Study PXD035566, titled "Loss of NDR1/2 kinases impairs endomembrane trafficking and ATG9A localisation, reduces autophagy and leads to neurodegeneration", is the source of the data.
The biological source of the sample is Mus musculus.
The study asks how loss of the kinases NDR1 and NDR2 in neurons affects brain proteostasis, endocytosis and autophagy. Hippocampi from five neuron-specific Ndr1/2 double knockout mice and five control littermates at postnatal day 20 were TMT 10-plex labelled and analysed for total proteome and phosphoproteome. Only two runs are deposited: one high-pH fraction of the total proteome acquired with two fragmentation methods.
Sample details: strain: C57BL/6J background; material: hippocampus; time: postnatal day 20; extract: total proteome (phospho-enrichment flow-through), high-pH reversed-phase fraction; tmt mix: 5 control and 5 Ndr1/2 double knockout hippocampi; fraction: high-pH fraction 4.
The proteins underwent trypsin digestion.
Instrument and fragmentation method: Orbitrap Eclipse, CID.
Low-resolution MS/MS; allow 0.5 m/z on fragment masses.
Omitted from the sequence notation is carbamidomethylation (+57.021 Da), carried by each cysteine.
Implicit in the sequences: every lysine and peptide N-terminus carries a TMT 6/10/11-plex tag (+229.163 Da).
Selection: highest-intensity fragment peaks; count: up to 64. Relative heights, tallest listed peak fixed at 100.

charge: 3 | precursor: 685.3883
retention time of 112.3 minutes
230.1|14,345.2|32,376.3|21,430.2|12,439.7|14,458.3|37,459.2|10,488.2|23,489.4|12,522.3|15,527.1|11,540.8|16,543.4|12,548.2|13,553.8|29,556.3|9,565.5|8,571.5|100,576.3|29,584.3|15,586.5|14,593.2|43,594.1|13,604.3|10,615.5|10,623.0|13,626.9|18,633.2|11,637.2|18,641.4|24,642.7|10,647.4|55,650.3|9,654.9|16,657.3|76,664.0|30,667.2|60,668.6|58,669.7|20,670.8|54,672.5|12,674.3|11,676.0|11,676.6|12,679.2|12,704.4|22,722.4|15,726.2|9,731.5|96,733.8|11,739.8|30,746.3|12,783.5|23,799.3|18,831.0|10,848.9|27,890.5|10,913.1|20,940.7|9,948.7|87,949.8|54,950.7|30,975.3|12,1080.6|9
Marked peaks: 376.3 -> y1, 576.3 -> y3, 647.4 -> y4, 746.3 -> y5, 948.7 -> y7, 667.2 -> y10++, 731.5 -> y11++, 488.2 -> y11+++, 593.2 -> b3, 722.4 -> b4, 553.8 -> b7++, 604.3 -> b8++, 654.9 -> b9++, 739.8 -> b11++, 783.5 -> b12++, 704.4 -> b10++ or b4-H2O, 594.1 -> b3 M+1, 949.8 -> y7 M+1
Sequence: SFEERVETTVASLK
ID confidence: 99%
PTMs: only the fixed ones; Chemical formula: C85[13C]8H154N20[15N]2O29; Monoisotopic mass: 2053.1461 Da; Precursor mass error: -1.5 ppm; Cleavages seen: 9 of 13; Residues whose order the peaks leave open: S1-E3, R5-E7